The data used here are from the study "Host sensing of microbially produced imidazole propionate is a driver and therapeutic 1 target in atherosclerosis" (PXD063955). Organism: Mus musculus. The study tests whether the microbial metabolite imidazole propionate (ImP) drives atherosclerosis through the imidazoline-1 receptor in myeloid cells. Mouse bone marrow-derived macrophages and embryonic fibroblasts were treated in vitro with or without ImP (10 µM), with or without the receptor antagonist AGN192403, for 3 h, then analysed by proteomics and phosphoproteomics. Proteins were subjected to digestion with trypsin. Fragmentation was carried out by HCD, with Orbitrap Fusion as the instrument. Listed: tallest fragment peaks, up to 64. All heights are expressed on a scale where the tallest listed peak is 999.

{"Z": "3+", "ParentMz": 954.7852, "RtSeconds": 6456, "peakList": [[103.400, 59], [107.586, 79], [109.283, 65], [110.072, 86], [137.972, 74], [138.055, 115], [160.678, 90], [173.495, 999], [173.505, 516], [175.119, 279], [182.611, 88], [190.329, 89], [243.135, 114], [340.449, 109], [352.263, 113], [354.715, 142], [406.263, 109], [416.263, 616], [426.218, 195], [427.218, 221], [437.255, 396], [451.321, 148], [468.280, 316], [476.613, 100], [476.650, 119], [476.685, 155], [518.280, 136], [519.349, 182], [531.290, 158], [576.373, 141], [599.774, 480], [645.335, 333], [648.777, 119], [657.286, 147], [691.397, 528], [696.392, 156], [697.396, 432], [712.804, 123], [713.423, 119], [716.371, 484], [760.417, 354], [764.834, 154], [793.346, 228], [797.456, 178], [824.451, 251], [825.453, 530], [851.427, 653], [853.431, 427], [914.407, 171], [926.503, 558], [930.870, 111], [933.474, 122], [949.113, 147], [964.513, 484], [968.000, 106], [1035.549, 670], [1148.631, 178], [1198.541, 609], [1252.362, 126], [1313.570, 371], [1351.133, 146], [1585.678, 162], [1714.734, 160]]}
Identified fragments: y1 +R = 175.119 | y4 +AAV = 416.263 | y5 +D = 531.290 | y6 +N = 645.335 | y7 +A = 716.371 | y8 +H = 853.431 | y8++ = 427.218 | y11 +GC[Carbamidomethyl]Q = 1198.541 | y11++ = 599.774 | y12 +N[Deamidated] = 1313.570 | y12++ = 657.286 | y14++ +SQ = 764.834 | y15 +G = 1585.678 | y15++ = 793.346 | y16 +E = 1714.734 | y17++ +L = 914.407 | b1 +[TMTpro]-T = 406.263 | b2 +L = 519.349 | b3 +G = 576.373 | b4 +D = 691.397 | b5 +C[Carbamidomethyl] = 851.427 | b6 +L = 964.513 | b7 +A = 1035.549 | b8 +L = 1148.631 | y12-NH3++ = 648.777 | y13-NH3++ = 712.804 | precursor-NH3+++ = 949.113 | internal-LE = 243.135 | H immonium = 110.072
Call: [TMTpro]-TLGDC[Carbamidomethyl]LALEGSQN[Deamidated]GC[Carbamidomethyl]QHANDAAVR, probability 0.99
Modified residues: a TMTpro tag on the N-terminus, carbamidomethylation on C5, deamidation on N13 and carbamidomethylation on C15
Formula: C109[13C]7H189N35[15N]2O43S2
Explained intensity: 54%
Backbone bonds with an ion: 18 of 23
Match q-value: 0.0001
From protein: Lysyl oxidase homolog 4 (Loxl4, Q924C6)
Location: 387-410
Observed mass: 2861.334 Da
Order taken from the database: S11-Q12, G14-Q16, A21-V23